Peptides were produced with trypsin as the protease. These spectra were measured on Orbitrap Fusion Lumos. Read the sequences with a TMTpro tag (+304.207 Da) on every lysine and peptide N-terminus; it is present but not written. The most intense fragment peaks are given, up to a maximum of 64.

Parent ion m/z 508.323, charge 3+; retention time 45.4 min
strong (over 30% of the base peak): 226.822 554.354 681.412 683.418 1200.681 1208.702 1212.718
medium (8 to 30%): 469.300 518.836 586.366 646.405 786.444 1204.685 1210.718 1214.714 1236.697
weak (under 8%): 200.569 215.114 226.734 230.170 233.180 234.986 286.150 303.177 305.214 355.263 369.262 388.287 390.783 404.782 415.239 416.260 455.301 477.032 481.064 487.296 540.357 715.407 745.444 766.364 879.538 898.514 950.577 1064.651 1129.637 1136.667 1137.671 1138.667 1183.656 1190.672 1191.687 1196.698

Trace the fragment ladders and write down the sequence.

Charge 3+ and m/z 508.323 put the neutral mass of the precursor at 1521.947 Da.

y ladder, read from the C-terminal end, beginning with water plus a proton (19.018):
y 303.177: +284.159 = tentatively Q + R, order unknown
y 416.260: +113.083 = L/I
y 487.296: +71.036 = A
y 586.366: +99.070 = V
y 715.407: +129.041 = E
y 786.444: +71.037 = A
Going from the last y ion to the whole peptide (MH+): 736.51 = K(+304.21) with the terminal +304.21

Sequence with mass gaps: KAEVAL[gap 284.159]. Read L as L or I.

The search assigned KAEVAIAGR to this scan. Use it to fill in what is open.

- AGR: calculated 284.160, observed 284.159
The whole peptide comes to 1521.949 Da, against 1521.947 measured.

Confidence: very strong
Fragment assignments:
- 303.18: y3 +AGR
- 416.26: y4 +I
- 487.30: y5 +A
- 586.37: y6 +V
- 715.41: y7 +E
- 786.44: y8 +A
- 369.26: b1(2+) +K
- 404.78: b2(2+) +A
- 469.30: b3(2+) +E
- 518.84: b4(2+) +V
- 554.35: b5(2+) +A
- 215.11: y2-NH3
- 286.15: y3-NH3
- 305.21: cleaved tag